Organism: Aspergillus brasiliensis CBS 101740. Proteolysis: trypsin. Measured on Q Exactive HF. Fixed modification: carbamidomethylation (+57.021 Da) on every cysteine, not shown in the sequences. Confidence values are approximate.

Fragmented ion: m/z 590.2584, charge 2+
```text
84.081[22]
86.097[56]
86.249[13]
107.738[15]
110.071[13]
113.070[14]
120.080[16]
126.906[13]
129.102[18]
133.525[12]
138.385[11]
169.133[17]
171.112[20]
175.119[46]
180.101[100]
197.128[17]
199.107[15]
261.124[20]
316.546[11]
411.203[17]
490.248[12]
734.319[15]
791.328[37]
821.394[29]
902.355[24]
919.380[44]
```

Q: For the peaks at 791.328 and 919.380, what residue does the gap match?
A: A residue mass of 128.059, that of glutamine (Q), matches the observed gap of 128.052.

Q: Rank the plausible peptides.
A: LM[Oxidation]QGDEWER, 0.99

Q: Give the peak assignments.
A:
86.097	imm L/I
175.119	y1
197.128	b2-CH4SO
261.124	b2
490.248	y3
734.319	y5
791.328	y6
902.355	y7-NH3
919.380	y7

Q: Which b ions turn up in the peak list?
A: b2.